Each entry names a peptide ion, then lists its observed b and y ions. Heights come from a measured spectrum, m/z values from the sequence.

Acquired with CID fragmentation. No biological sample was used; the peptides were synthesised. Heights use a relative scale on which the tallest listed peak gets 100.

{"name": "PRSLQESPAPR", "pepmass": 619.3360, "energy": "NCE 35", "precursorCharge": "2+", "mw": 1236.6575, "msms": [[175.119, 1, "y1"], [254.161, 13, "b2"], [264.150, 1, "y5²⁺"], [272.172, 10, "y2"], [291.672, 1, "b5²⁺"], [341.193, 3, "b3"], [343.209, 2, "y3"], [356.193, 1, "b6²⁺"], [399.709, 1, "b7²⁺"], [440.262, 16, "y4"], [448.235, 9, "b8²⁺"], [449.243, 3, "y8²⁺"], [454.277, 3, "b4"], [483.754, 2, "b9²⁺"], [527.294, 100, "y5"], [532.280, 3, "b10²⁺"], [570.810, 10, "y10²⁺"], [582.336, 8, "b5"], [656.336, 10, "y6"], [711.378, 89, "b6"], [784.395, 11, "y7"], [798.410, 11, "b7"], [895.463, 2, "b8"], [897.479, 10, "y8"], [966.500, 52, "b9"], [984.511, 44, "y9"], [1063.553, 7, "b10"]]}

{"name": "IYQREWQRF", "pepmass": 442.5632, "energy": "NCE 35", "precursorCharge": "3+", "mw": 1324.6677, "msms": [[166.086, 2, "y1"], [225.627, 1, "y3²⁺"], [277.155, 8, "b2"], [281.161, 1, "b4²⁺"], [318.666, 1, "y4²⁺"], [322.187, 1, "y2"], [345.682, 2, "b5²⁺"], [383.188, 1, "y5²⁺"], [405.213, 2, "b3"], [438.722, 1, "b6²⁺"], [450.246, 2, "y3"], [461.238, 4, "y6²⁺"], [502.751, 1, "b7²⁺"], [525.267, 100, "y7²⁺"], [561.314, 1, "b4"], [580.802, 1, "b8²⁺"], [606.799, 40, "y8²⁺"], [636.325, 1, "y4"], [690.357, 1, "b5"], [765.368, 1, "y5"], [876.436, 1, "b6"]]}

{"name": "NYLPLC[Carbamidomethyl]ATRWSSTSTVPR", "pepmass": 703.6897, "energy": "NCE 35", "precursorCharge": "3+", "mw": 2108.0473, "msms": [[272.172, 3, "y2"], [278.114, 7, "b2"], [280.164, 1, "y5²⁺"], [371.240, 3, "y3"], [374.203, 2, "y7²⁺"], [391.198, 21, "b3"], [417.719, 1, "y8²⁺"], [472.288, 4, "y4"], [488.250, 2, "b4"], [510.759, 1, "y9²⁺"], [545.279, 6, "b9²⁺"], [559.320, 7, "y5"], [588.810, 5, "y10²⁺"], [601.334, 2, "b5"], [638.319, 3, "b10²⁺"], [639.333, 11, "y11²⁺"], [660.367, 6, "y6"], [674.852, 8, "y12²⁺"], [681.835, 9, "b11²⁺"], [725.351, 2, "b12²⁺"], [747.400, 3, "y7"], [761.365, 3, "b6"], [775.875, 3, "b13²⁺"], [811.409, 3, "y14²⁺"], [819.391, 2, "b14²⁺"], [832.402, 2, "b7"], [834.432, 3, "y8"], [859.936, 100, "y15²⁺"], [869.914, 2, "b15²⁺"], [916.478, 45, "y16²⁺"], [919.449, 4, "b16²⁺"], [967.975, 2, "b17²⁺"], [998.009, 1, "y17²⁺"], [1020.511, 3, "y9"], [1089.551, 2, "b9"], [1176.612, 2, "y10"], [1275.630, 1, "b10"], [1277.660, 1, "y11"]]}

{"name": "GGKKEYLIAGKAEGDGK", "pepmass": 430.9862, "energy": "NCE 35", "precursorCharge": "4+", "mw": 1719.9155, "msms": [[124.418, 1, "b4³⁺"], [147.113, 1, "y1"], [167.432, 1, "b5³⁺"], [186.124, 6, "b4²⁺"], [204.134, 25, "y2"], [243.145, 1, "b3"], [250.645, 2, "b5²⁺"], [253.116, 1, "y5²⁺"], [259.482, 1, "b7³⁺"], [278.143, 1, "y9³⁺"], [288.635, 3, "y6²⁺"], [297.176, 1, "b8³⁺"], [315.838, 9, "y10³⁺"], [319.161, 1, "y3"], [332.177, 4, "b6²⁺"], [339.862, 1, "b10³⁺"], [352.682, 3, "y7²⁺"], [353.533, 2, "y11³⁺"], [371.240, 3, "b4"], [376.183, 7, "y4"], [381.193, 18, "y8²⁺"], [382.561, 2, "b11³⁺"], [388.719, 27, "b7²⁺"], [406.240, 3, "b12³⁺"], [407.887, 4, "y12³⁺"], [416.712, 63, "y9²⁺"], [445.261, 30, "b8²⁺"], [449.254, 1, "b13³⁺"], [468.261, 1, "b14³⁺"], [473.254, 74, "y10²⁺"], [480.779, 11, "b9²⁺"], [493.600, 2, "y14³⁺"], [500.283, 6, "b5"], [505.225, 4, "y5"], [506.603, 100, "b15³⁺"], [509.290, 3, "b10²⁺"], [525.611, 2, "b16³⁺"], [529.796, 10, "y11²⁺"], [536.298, 3, "y15³⁺"], [555.305, 1, "y16³⁺"], [573.338, 7, "b11²⁺"], [576.262, 8, "y6"], [608.856, 1, "b12²⁺"], [611.327, 3, "y12²⁺"], [663.346, 7, "b6"], [673.377, 1, "b13²⁺"], [675.849, 1, "y13²⁺"], [701.888, 1, "b14²⁺"], [704.357, 2, "y7"], [739.896, 1, "y14²⁺"], [759.402, 1, "b15²⁺"], [761.379, 2, "y8"], [776.430, 11, "b7"], [832.416, 1, "y9"], [832.454, 1, "y16²⁺"], [889.514, 1, "b8"], [945.500, 1, "y10"], [960.551, 1, "b9"], [1017.573, 1, "b10"]]}

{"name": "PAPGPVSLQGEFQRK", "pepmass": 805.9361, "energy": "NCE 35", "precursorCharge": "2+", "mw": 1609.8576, "msms": [[266.150, 2, "b3"], [303.214, 9, "y2"], [323.171, 31, "b4"], [420.224, 4, "b5"], [431.272, 7, "y3"], [503.277, 1, "y8²⁺"], [519.293, 13, "b6"], [546.793, 3, "y9²⁺"], [578.341, 41, "y4"], [606.325, 5, "b7"], [644.854, 100, "y11²⁺"], [673.365, 25, "y12²⁺"], [707.383, 13, "y5"], [719.409, 9, "b8"], [764.405, 72, "y6"], [847.467, 12, "b9"], [892.464, 56, "y7"], [904.489, 3, "b10"], [1005.548, 36, "y8"], [1033.531, 16, "b11"], [1092.580, 80, "y9"], [1180.600, 5, "b12"], [1191.648, 5, "y10"], [1288.701, 36, "y11"], [1308.658, 3, "b13"], [1345.722, 17, "y12"], [1442.775, 23, "y13"], [1464.759, 1, "b14"], [1513.812, 1, "y14"]]}

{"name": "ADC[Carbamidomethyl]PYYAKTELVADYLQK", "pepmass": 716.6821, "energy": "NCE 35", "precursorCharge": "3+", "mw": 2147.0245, "msms": [[275.171, 3, "y2"], [276.163, 4, "y4²⁺"], [347.102, 29, "b3"], [369.195, 6, "y6²⁺"], [388.255, 7, "y3"], [418.729, 12, "y7²⁺"], [444.155, 6, "b4"], [475.271, 5, "y8²⁺"], [485.210, 21, "b8²⁺"], [539.793, 2, "y9²⁺"], [551.319, 21, "y4"], [590.316, 6, "y10²⁺"], [600.255, 33, "b10²⁺"], [607.218, 10, "b5"], [654.364, 2, "y11²⁺"], [656.798, 73, "b11²⁺"], [666.346, 53, "y5"], [706.332, 72, "b12²⁺"], [737.383, 100, "y6"], [770.281, 16, "b6"], [771.414, 25, "y13²⁺"], [799.364, 15, "b14²⁺"], [836.451, 74, "y7"], [841.319, 15, "b7"], [880.895, 10, "b15²⁺"], [937.438, 19, "b16²⁺"], [949.535, 34, "y8"], [969.413, 5, "b8"], [1039.001, 4, "y17²⁺"], [1070.461, 3, "b9"], [1078.578, 4, "y9"], [1179.626, 2, "y10"], [1199.504, 11, "b10"], [1307.721, 1, "y11"], [1312.588, 6, "b11"], [1411.656, 1, "b12"], [1482.693, 1, "b13"], [1541.821, 1, "y13"], [1704.884, 1, "y14"]]}

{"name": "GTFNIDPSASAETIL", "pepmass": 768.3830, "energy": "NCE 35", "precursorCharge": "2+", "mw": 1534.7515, "msms": [[245.186, 2, "y2"], [306.145, 1, "b3"], [346.234, 1, "y3"], [420.188, 2, "b4"], [475.276, 2, "y4"], [533.272, 47, "b5"], [546.313, 3, "y5"], [633.345, 11, "y6"], [648.299, 29, "b6"], [704.383, 10, "y7"], [745.352, 10, "b7"], [791.415, 1, "y8"], [832.384, 3, "b8"], [888.467, 37, "y9"], [903.421, 11, "b9"], [990.453, 5, "b10"], [1003.494, 100, "y10"], [1061.490, 4, "b11"], [1116.578, 2, "y11"], [1190.532, 4, "b12"], [1230.621, 2, "y12"], [1291.580, 9, "b13"], [1404.664, 1, "b14"]]}

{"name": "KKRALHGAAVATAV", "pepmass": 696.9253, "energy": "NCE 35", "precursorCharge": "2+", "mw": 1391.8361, "msms": [[290.171, 1, "y3"], [361.208, 1, "y4"], [396.254, 2, "b7²⁺"], [413.298, 1, "b3"], [431.772, 2, "b8²⁺"], [460.277, 1, "y5"], [467.291, 5, "b9²⁺"], [516.825, 25, "b10²⁺"], [531.314, 1, "y6"], [552.343, 49, "b11²⁺"], [597.419, 9, "b5"], [602.867, 39, "b12²⁺"], [632.878, 8, "y13²⁺"], [638.386, 100, "b13²⁺"], [659.372, 4, "y8"], [734.478, 14, "b6"], [791.500, 2, "b7"], [796.431, 3, "y9"], [862.537, 6, "b8"], [933.574, 8, "b9"], [980.552, 1, "y11"], [1032.642, 8, "b10"], [1103.680, 5, "b11"], [1136.653, 1, "y12"], [1264.748, 1, "y13"]]}

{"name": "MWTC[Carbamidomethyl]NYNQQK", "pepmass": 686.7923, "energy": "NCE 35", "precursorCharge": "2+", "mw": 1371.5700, "msms": [[275.171, 3, "y2"], [318.127, 23, "b2"], [397.693, 1, "y6²⁺"], [403.230, 3, "y3"], [419.175, 7, "b3"], [477.709, 1, "y7²⁺"], [517.273, 21, "y4"], [528.232, 14, "y8²⁺"], [579.205, 6, "b4"], [621.272, 21, "y9²⁺"], [680.336, 8, "y5"], [693.248, 1, "b5"], [794.379, 18, "y6"], [856.312, 10, "b6"], [954.410, 30, "y7"], [970.355, 4, "b7"], [1055.458, 100, "y8"], [1098.413, 6, "b8"], [1226.472, 8, "b9"], [1241.537, 2, "y9"]]}